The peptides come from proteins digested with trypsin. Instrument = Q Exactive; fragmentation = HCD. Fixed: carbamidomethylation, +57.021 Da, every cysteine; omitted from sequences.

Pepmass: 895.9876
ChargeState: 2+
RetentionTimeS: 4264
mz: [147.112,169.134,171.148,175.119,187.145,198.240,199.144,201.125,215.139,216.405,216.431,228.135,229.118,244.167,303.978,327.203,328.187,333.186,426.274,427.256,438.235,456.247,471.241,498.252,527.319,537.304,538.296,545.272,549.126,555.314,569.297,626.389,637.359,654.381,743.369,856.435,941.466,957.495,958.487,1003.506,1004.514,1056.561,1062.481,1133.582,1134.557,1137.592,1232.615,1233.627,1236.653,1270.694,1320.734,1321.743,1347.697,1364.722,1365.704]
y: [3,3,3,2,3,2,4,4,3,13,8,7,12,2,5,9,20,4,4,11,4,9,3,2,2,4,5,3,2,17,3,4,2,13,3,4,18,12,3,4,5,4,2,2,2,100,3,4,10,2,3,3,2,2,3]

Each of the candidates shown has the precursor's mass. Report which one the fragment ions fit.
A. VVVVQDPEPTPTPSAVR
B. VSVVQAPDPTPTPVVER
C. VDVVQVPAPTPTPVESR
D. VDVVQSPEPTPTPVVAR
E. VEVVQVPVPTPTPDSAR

E. How many b and y ions match? 2 for A, 1 for B, 1 for C, 2 for D and 15 for E.

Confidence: 99%
Explained peaks: [(171.148, "int. VV-CO"), (175.119, "y1"), (199.144, "int. VV"), (201.125, "a2"), (228.135, "int. VQ"), (229.118, "b2"), (327.203, "int. VVQ"), (328.187, "b3"), (333.186, "y3"), (426.274, "int. VVQV"), (427.256, "b4"), (456.247, "int. EVVQ"), (471.241, "y9 2+"), (527.319, "a5"), (537.304, "b5-H2O"), (545.272, "y5"), (555.314, "b5"), (569.297, "y11 2+"), (626.389, "a6"), (637.359, "b6-NH3"), (654.381, "b6"), (743.369, "y7"), (941.466, "y9"), (1137.592, "y11"), (1236.653, "y12"), (1347.697, "y13-NH3"), (1364.722, "y13")]